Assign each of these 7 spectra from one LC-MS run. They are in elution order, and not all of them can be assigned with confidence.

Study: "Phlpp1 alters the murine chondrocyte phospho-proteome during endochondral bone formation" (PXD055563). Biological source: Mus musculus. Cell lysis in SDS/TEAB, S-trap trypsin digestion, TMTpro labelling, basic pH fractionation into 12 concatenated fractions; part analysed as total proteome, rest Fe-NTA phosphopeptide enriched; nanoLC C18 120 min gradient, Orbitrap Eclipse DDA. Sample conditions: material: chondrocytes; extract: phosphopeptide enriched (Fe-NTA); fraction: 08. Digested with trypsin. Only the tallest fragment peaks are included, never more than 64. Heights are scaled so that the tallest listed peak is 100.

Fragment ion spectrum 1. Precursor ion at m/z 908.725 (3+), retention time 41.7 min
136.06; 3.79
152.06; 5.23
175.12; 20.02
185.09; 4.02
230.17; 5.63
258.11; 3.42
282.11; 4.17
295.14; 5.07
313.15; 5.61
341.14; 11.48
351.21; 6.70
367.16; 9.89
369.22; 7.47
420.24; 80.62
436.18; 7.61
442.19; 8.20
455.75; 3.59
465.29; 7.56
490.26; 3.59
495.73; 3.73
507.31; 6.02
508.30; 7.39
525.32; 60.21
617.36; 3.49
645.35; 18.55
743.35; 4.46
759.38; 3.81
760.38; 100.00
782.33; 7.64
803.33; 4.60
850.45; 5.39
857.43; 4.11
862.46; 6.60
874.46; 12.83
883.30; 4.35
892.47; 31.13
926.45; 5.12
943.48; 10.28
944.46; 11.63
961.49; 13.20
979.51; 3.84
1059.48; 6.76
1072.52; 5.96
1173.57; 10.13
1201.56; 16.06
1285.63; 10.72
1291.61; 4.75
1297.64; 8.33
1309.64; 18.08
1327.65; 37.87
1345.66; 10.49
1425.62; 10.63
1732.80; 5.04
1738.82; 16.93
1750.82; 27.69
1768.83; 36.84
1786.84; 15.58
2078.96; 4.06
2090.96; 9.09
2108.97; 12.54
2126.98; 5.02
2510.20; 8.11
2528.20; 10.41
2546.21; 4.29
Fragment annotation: y1 +R 175.12, y4 +PPR 525.32, y9 2+ 495.73, b1 +[TMTpro]-D 420.24, b3 +PQ 645.35, b4 +D 760.38, b5 +P 857.43, b6 +S 944.46, b7 +Q 1072.52, b8 +E 1201.56, y4-H2O 507.31, y4-NH3 508.30, y9-H3PO4 892.47, y10-H3PO4 1059.48, y14-H3PO4 1425.62, b4-NH3 743.35, b6-H2O 926.45, a3 617.36, a8 1173.57, internal-PS 185.09, internal-QE 258.11, internal-PSQ-H2O 295.14, internal-PSQ 313.15, internal-PQD 341.14, internal-PPR 351.21, internal-PGPD 367.16, internal-PSQE 442.19
Candidate: [TMTpro]-DPQDPSQEPGPDS[Phospho]PGGSS[Phospho]PPRR (0.90); [TMTpro]-DPQDPSQEPGPDS[Phospho]PGGS[Phospho]SPPRR (0.10)
Formula: C100[13C]7H169N31[15N]2O46P2
Intensity explained: 56%
Neutral mass: 2723.153 Da

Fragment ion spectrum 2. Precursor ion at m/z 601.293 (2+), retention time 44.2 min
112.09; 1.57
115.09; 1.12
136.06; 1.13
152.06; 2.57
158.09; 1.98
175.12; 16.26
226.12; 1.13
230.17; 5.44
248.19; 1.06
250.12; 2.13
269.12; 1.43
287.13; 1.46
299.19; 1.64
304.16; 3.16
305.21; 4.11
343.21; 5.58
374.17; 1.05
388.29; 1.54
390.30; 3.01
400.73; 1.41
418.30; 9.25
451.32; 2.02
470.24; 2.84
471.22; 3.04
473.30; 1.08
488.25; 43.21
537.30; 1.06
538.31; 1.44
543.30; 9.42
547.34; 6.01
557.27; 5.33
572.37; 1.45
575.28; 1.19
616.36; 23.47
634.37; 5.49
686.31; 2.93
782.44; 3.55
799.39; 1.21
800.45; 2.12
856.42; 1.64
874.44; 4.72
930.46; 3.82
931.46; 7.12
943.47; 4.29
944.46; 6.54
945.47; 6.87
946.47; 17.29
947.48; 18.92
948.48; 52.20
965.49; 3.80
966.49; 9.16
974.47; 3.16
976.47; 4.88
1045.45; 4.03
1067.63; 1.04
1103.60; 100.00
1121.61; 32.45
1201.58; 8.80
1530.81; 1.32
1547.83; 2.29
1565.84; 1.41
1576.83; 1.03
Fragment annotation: y1 +R 175.12, y2 +E 304.16, y4 +PS 488.25, b1 +[TMTpro]-L 418.30, b2 +E 547.34, y1-NH3 158.09, y2-NH3 287.13, y3-NH3 374.17, y4-H2O 470.24, y4-NH3 471.22, y5-H3PO4 557.27, y6-H3PO4 686.31, b3-H3PO4 616.36, b5-H3PO4 800.45, a1 390.30, precursor 1201.58, imm. R-NH3 112.09, cleaved tag 305.21
Candidate: [TMTpro]-LES[Phospho]PSER (0.99)
Formula: C41[13C]7H82N11[15N]2O20P
Intensity explained: 29%
Neutral mass: 1200.571 Da

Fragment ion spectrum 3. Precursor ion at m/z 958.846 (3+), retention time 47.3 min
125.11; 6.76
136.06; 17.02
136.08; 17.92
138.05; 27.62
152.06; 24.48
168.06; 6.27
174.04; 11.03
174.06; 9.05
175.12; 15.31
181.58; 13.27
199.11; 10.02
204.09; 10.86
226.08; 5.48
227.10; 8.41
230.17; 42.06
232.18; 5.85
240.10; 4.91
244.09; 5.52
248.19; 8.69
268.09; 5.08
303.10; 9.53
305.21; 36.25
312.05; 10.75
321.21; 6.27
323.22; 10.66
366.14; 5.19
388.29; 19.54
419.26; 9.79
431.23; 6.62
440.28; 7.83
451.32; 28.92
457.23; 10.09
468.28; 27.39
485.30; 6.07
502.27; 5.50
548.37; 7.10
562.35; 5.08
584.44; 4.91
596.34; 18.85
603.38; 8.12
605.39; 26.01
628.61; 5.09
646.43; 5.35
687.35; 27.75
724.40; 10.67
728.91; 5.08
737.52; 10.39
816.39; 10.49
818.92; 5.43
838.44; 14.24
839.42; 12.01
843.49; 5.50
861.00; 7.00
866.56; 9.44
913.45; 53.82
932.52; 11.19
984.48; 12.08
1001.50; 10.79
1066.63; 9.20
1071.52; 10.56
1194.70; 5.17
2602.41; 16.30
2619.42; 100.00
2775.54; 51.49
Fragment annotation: y1 +K[TMTpro] 451.32, y7 2+ 728.91, b1 +[TMTpro]-K[TMTpro] 737.52, b2 +E 866.56, b4 +AE 1066.63, b5 +Q 1194.70, y2-H2O 562.35, cleaved tag 305.21
Candidate: [TMTpro]-K[TMTpro]EAEQGS[Phospho]GEEK[TMTpro]EEK[TMTpro] (0.90)
Formula: C95[13C]28H205N22[15N]8O44P
Intensity explained: 12%
Neutral mass: 2873.516 Da

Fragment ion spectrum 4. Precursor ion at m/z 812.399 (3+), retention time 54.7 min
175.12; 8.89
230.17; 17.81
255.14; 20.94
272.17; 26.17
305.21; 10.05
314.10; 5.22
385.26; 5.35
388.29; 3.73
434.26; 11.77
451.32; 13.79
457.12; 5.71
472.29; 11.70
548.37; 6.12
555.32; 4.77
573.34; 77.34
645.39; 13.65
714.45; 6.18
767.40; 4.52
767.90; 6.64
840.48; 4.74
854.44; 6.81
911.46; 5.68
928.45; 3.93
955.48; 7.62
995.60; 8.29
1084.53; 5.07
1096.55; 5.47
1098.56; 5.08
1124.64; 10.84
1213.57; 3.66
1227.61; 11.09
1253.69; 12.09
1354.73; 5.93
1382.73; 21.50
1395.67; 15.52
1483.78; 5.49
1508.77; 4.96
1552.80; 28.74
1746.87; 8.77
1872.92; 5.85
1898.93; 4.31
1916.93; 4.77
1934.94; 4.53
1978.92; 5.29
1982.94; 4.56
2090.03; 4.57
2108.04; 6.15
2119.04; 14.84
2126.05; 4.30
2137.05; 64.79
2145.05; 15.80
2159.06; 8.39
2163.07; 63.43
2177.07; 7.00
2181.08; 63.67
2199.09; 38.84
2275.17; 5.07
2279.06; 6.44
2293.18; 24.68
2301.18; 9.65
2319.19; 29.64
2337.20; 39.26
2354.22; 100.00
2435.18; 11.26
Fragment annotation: y1 +R 175.12, y2 +P 272.17, y3 +I 385.26, y4 +S 472.29, y5 +T 573.34, b1 +[TMTpro]-E 434.26, b3 +K[TMTpro]E 995.60, b4 +E 1124.64, b5 +E 1253.69, b6 +E 1382.73, b7 +T 1483.78, y2-NH3 255.14, y5-H2O 555.32, y7-H2O 767.40, y8-H3PO4 854.44, y9-H3PO4 955.48, y10-H3PO4 1084.53, y11-H3PO4 1213.57, b8-H3PO4 1552.80, a6 1354.73, precursor 2435.18, cleaved tag 305.21
Candidate: [TMTpro]-EK[TMTpro]EEEETS[Phospho]PDTSIPR (0.98)
Formula: C87[13C]14H166N21[15N]4O41P
Intensity explained: 31%
Neutral mass: 2434.175 Da

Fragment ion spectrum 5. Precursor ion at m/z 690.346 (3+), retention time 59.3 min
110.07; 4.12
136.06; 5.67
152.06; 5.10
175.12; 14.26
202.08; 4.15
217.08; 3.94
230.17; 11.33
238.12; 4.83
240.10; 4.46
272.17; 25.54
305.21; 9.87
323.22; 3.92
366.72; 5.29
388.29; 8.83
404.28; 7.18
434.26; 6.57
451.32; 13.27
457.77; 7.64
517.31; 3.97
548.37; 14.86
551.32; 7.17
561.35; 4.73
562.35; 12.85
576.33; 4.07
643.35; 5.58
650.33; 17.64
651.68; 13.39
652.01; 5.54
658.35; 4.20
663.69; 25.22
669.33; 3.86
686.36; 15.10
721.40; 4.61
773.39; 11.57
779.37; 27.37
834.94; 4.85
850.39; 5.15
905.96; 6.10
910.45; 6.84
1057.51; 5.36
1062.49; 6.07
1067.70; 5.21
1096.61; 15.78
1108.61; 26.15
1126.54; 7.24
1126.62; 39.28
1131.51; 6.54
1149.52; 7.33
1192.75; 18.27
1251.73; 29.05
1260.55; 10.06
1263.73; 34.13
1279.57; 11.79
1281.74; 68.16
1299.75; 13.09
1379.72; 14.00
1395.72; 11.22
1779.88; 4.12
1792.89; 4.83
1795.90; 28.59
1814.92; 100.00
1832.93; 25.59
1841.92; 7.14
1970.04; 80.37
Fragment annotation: y1 +R 175.12, y6 686.36, y7 +S 773.39, y8 +H 910.45, y9 +F 1057.51, b3 +[TMTpro]-GVD 576.33, b4 2+ +R 366.72, y6-NH3 669.33, y10-H3PO4 1126.54, y12-H3PO4 1395.72, b6-H3PO4 2+ 457.77, b9-H3PO4 2+ 643.35, b13-H3PO4 2+ 834.94, imm. H 110.07, cleaved tag 305.21
Candidate: [TMTpro]-GVDRLS[Phospho]FHSPSAQQR (0.90)
Formula: C79[13C]7H139N26[15N]2O29P
Intensity explained: 13%
Neutral mass: 2068.016 Da

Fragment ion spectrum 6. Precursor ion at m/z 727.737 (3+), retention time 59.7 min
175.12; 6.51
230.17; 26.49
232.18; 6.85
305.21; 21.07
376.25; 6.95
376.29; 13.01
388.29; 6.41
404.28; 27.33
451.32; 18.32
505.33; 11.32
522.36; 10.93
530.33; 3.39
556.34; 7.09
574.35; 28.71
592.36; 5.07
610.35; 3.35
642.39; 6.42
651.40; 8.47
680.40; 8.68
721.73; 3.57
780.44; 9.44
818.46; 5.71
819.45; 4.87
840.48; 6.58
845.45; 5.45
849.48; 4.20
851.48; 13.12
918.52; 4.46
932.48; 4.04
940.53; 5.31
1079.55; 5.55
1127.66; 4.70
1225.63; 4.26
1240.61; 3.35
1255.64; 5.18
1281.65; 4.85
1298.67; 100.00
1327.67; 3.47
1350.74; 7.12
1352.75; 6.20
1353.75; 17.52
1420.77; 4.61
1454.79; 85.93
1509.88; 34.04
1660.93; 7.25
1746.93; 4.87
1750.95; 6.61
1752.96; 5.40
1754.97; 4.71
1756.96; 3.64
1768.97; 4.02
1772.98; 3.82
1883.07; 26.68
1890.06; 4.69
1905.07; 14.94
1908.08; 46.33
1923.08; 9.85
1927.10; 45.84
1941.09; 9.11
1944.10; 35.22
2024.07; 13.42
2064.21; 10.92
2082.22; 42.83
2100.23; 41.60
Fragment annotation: y1 +K[TMTpro] 451.32, y2 +A 522.36, y3 +E 651.40, y4 +E 780.44, y5 +A 851.48, y6 2+ +K[TMTpro] 642.39, y8 +PE 1509.88, b1 +[TMTpro]-V 404.28, b2 +T 505.33, y10-H3PO4 2+ 840.48, b3-H3PO4 574.35, a1 376.29, precursor-H2O 3+ 721.73, cleaved tag 305.21
Candidate: [TMTpro]-VTS[Phospho]PEK[TMTpro]AEEAK[TMTpro] (0.98)
Formula: C74[13C]21H161N16[15N]6O32P
Intensity explained: 23%
Neutral mass: 2180.189 Da

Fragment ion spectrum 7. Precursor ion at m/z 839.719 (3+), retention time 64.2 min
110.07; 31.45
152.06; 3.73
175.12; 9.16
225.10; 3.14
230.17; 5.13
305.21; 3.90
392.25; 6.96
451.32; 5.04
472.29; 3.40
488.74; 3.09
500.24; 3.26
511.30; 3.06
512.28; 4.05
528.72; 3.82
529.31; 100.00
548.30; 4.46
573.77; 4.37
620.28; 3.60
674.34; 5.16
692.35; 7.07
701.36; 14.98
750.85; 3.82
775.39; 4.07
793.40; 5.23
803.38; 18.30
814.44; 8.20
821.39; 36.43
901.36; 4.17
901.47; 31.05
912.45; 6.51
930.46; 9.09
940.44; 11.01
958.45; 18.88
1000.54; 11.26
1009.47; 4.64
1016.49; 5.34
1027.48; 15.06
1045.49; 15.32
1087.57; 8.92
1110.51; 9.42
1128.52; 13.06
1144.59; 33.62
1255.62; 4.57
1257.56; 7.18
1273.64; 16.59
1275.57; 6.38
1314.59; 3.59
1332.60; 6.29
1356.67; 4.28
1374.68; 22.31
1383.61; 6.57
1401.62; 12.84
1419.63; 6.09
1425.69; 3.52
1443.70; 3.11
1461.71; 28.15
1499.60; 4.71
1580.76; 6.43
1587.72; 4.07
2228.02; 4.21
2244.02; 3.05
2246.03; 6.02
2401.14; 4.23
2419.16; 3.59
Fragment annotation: y1 +R 175.12, y4 +PLS 472.29, y5 +G 529.31, y7 +GD 701.36, y8 +L 814.44, y9 +S 901.47, y10 +V 1000.54, y11 +S 1087.57, y12 +G 1144.59, y13 +E 1273.64, y14 +T 1374.68, y15 +S 1461.71, b1 +[TMTpro]-S 392.25, b7 2+ 528.72, y5-H2O 511.30, y5-NH3 512.28, y13-H2O 1255.62, y14-H2O 1356.67, y15-H2O 1443.70, y16-H2O 1580.76, b3-H3PO4 548.30, b5-H3PO4 692.35, b6-H3PO4 821.39, b6-H2O 901.36, b7-H3PO4 958.45, b8-H3PO4 1045.49, b9-H3PO4 2+ 573.77, b10-H3PO4 1275.57, b11-H3PO4 1332.60, b12-H3PO4 1419.63, b12-H2O 1499.60, internal-HS 225.10, imm. H 110.07, cleaved tag 305.21
Candidate: [TMTpro]-SSS[Phospho]GSEHSTEGSVSLGDGPLSR (0.45); [TMTpro]-SS[Phospho]SGSEHSTEGSVSLGDGPLSR (0.35); [TMTpro]-SSSGS[Phospho]EHSTEGSVSLGDGPLSR (0.15)
Neutral mass: 2516.135 Da